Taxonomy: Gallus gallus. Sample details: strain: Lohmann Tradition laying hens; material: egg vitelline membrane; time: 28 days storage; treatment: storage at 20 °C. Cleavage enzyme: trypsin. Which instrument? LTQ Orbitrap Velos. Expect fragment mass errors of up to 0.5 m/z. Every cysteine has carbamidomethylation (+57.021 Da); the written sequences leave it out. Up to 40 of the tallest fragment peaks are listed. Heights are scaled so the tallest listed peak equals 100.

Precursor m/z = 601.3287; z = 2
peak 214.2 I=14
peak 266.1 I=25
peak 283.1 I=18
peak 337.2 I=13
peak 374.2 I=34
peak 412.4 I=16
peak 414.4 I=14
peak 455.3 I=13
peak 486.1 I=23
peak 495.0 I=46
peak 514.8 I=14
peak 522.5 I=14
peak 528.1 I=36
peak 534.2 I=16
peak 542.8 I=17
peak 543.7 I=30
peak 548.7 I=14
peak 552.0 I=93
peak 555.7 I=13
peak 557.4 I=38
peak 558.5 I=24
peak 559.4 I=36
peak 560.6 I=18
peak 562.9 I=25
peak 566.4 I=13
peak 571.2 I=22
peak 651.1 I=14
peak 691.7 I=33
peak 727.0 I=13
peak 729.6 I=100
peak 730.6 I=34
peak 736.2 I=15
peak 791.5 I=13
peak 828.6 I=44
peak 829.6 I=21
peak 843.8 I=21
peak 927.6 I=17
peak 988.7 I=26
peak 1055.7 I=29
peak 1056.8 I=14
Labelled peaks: 412.4 (y3), 559.4 (y4), 729.6 (y6), 828.6 (y7), 988.7 (y8), 495.0 (y8++), 552.0 (y9++), 214.2 (b2), 374.2 (b3), 927.6 (b8), 1055.7 (b9), 455.3 (b4-H2O), 560.6 (y4 isotope), 730.6 (y6 isotope), 829.6 (y7 isotope), 1056.8 (b9 isotope)
Plausible peptides:
  VNCVGLFHKK, confident, 99%
PTMs: only the fixed ones
Theoretical neutral mass: 1200.6437 Da
Error: -0.7 ppm
Backbone bonds with an ion: 8 of 9
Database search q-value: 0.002
Protein match: Chicken beta-microseminoprotein-like 3 (A0A8M0FGD4)
Protein positions: 55-64
Organism: Gallus gallus
Neutral mass: 1200.643 Da
Residues whose order the peaks leave open: G5-L6